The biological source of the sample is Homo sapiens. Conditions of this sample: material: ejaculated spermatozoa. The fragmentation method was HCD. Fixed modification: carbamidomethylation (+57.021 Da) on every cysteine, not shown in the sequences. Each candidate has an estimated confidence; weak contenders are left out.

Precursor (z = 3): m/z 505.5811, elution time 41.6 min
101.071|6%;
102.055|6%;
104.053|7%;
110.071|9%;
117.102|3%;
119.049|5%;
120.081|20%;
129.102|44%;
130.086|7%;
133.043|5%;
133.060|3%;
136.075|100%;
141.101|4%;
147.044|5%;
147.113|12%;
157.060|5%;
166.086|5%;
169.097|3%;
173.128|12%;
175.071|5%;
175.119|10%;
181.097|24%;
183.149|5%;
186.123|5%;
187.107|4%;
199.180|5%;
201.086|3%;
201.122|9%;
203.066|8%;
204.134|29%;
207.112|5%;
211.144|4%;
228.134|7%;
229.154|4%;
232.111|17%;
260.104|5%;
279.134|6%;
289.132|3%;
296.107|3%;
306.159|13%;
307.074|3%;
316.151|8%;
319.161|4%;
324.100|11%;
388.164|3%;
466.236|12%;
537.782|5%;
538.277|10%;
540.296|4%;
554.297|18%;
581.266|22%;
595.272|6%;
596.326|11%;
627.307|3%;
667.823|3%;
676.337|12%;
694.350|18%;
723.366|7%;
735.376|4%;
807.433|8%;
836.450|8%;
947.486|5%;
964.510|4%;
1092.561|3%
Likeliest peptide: YCVQQLKEFDGK - secure
Molecular formula: C67H103N17O21S
Calculated mass: 1513.7235 Da
Intensity explained: 58%
Bonds covered: 10 of 11
Neutral mass: 1513.721 Da
Assigned peaks: 101.071 is Q immonium, 102.055 is E immonium, 120.081 is F immonium, 129.102 is y1-H2O, 130.086 is y1-NH3, 133.043 is C(cam) immonium, 136.075 is Y immonium, 147.113 is y1, 186.123 is y2-H2O, 187.107 is y2-NH3, 204.134 is y2, 228.134 is internal-VQ, 232.111 is internal-CV-CO, 260.104 is internal-CV, 289.132 is y5-H2O(2+), 296.107 is a2, 319.161 is y3, 324.100 is b2, 388.164 is internal-CVQ, 537.782 is y9-H2O(2+), 538.277 is y9-NH3(2+), 595.272 is y5, 596.326 is y10(2+), 667.823 is y11-NH3(2+), 676.337 is y11(2+), 723.366 is y6, 836.450 is y7, 947.486 is y8-NH3, 964.510 is y8, 1092.561 is y9